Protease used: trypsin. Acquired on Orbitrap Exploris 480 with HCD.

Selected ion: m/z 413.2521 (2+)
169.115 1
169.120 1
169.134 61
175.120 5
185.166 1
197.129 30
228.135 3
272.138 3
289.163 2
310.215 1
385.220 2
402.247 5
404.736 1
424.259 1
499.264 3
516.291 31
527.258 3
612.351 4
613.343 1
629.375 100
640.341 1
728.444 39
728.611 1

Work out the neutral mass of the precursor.
824.490 Da, from (m/z − 1.00728) × 2.

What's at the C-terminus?
The residue is arginine (R).

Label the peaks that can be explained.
{"175.120": "y1+", "289.163": "y2+", "402.247": "y3+", "516.291": "y4+", "629.375": "y5+", "728.444": "y6+", "197.129": "b2+", "310.215": "b3+", "424.259": "b4+", "272.138": "y2-NH3+", "385.220": "y3-NH3+", "499.264": "y4-NH3+", "612.351": "y5-NH3+", "169.134": "a2+", "404.736": "precursor-NH3++", "228.135": "internal IN"}

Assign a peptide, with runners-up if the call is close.
PVINLNR
Conf.: 0.99

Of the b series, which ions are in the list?
b2, b3 and b4.